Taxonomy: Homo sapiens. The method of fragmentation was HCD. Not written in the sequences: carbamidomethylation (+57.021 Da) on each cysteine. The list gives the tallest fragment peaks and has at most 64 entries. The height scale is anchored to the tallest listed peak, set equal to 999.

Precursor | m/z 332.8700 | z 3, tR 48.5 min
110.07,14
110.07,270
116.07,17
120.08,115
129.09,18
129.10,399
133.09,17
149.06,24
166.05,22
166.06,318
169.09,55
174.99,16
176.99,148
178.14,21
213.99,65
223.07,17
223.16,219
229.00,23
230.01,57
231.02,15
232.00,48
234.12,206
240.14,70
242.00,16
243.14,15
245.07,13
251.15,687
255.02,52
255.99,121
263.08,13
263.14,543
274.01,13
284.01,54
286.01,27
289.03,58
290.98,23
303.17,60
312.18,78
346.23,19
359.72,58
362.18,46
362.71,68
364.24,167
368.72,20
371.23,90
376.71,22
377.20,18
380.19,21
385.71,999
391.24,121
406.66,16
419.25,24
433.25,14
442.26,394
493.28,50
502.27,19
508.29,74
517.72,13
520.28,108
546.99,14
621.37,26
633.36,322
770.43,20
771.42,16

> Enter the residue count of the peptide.
Peptide length = 8 residues.

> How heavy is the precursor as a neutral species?
995.588 Da, where the mass equals 3 times (m/z − 1.00728).

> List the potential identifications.
1. IIHLEKPF [very strong]

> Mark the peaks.
110.07 immonium H, 120.08 immonium F, 223.16 internal IH-28, 243.14 internal LE, 251.15 internal IH, 263.14 y2, 346.23 b3-18, 362.18 internal HLE-18, 364.24 b3, 371.23 internal LEK, 376.71 y6-18^2, 377.20 y6-17^2, 380.19 internal HLE, 385.71 y6^2, 391.24 y3, 433.25 y7-18^2, 442.26 y7^2, 493.28 internal IHLE, 502.27 y4-18, 508.29 internal HLEK, 520.28 y4, 633.36 y5, 770.43 y6

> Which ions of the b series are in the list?
b3.

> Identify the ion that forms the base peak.
Peak at m/z 385.71, assigned y6^2: the last 6 residues (HLEKPF), charge 2+.

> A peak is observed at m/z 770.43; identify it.
Peak m/z 770.43 -> y6: the last 6 residues (HLEKPF), charge 1+.